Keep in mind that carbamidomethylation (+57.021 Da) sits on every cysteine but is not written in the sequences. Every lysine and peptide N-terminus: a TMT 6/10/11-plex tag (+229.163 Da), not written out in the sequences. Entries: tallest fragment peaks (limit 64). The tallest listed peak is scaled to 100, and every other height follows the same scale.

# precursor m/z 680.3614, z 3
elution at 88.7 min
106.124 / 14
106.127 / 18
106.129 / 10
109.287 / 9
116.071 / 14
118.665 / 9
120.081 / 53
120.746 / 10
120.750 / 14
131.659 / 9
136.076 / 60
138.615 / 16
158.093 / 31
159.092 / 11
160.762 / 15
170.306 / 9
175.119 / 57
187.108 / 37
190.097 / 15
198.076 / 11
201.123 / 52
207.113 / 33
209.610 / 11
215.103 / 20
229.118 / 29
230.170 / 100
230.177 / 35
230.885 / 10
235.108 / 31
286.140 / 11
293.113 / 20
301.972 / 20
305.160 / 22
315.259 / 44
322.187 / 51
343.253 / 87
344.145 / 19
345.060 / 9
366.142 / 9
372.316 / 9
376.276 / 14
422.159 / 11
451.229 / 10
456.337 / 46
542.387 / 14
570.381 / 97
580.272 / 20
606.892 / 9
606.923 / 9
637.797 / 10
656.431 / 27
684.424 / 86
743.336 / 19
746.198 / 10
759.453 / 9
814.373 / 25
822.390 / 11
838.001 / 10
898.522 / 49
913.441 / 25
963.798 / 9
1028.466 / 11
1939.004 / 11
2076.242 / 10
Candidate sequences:
#1 IINNVDIDVAYEEFR | 99%
Modified residues: only the fixed ones
Molecular formula: C89[13C]4H144N21[15N]O29
Theoretical neutral mass: 2038.0574 Da
Share of listed intensity explained: 75%
Taxon: Drosophila melanogaster
Residues whose order the peaks leave open: V5-D6
Interpreted peaks: {"175.119": "y1", "322.187": "y2", "451.229": "y3", "580.272": "y4", "743.336": "y5", "814.373": "y6", "913.441": "y7", "1028.466": "y8", "343.253": "b1", "456.337": "b2", "570.381": "b3", "684.424": "b4", "898.522": "b6", "158.093": "y1-NH3", "305.160": "y2-NH3", "315.259": "a1", "542.387": "a3", "656.431": "a4", "187.108": "internal VD-CO", "201.123": "internal DI-CO", "207.113": "internal AY-CO", "215.103": "internal VD", "229.118": "internal DI", "235.108": "internal AY", "286.140": "internal DVA", "293.113": "internal YE", "344.145": "internal DID", "422.159": "internal YEE", "120.081": "imm(F)", "136.076": "imm(Y)", "230.170": "whole tag"}

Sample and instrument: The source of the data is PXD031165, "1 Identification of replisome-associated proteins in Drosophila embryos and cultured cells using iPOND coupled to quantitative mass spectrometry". The sample was taken from Drosophila melanogaster. iPOND (isolation of proteins on nascent DNA) coupled to TMT quantitative proteomics was used to identify replication fork-associated proteins in post-MZT Drosophila embryos and cultured S2 cells. EdU pulse-labelled samples were compared with thymidine chase controls across biological replicates multiplexed in one TMT experiment per system. Sample details: material: whole embryos; time: 3-5 h after egg laying (post-MZT); extract: iPOND streptavidin pull-down of EdU-labelled nascent chromatin; multiplexed conditions: EdU pulse and thymidine chase replicates. The digest was prepared with trypsin. Which fragmentation method? HCD.